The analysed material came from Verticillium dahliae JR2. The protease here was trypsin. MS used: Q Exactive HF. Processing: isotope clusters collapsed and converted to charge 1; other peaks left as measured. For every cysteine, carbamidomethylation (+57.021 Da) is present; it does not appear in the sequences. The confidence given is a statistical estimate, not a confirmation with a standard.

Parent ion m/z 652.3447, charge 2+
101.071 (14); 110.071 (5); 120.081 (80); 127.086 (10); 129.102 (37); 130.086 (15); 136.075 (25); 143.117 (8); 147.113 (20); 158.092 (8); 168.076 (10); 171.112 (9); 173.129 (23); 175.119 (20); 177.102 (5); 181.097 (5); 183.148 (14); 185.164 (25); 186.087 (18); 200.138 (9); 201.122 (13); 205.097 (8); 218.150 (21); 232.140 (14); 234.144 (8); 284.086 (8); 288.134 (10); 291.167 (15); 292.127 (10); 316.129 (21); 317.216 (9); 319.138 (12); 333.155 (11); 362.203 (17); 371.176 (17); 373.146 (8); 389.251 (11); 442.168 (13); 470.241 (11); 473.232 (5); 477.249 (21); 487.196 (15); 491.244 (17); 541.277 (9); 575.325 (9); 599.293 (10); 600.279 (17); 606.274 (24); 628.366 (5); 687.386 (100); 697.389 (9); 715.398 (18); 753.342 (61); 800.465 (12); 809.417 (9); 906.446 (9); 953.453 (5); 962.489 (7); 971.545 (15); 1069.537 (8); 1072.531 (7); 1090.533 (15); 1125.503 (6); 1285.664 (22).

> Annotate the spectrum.
147.113: y1; 218.150: y2; 317.216: y3; 477.249: y4; 687.386: y6; 800.465: y7; 186.087: b2; 333.155: b3; 129.102: y1-H2O; 130.086: y1-NH3; 200.138: y2-H2O; 201.122: y2-NH3; 168.076: b2-H2O; 316.129: b3-NH3; 373.146: b4-NH3; 487.196: b5-NH3; 599.293: b6-H2O; 600.279: b6-NH3; 101.071: a1; 158.092: a2; 143.117: int(VA-CO); 171.112: int(VA); 177.102: int(GF-CO); 205.097: int(GF); 319.138: int(FGN); 371.176: int(PIC); 470.241: int(PICV); 541.277: int(PICVA); 120.081: immonium F

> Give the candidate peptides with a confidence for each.
QGFGNLPICVAK (99%)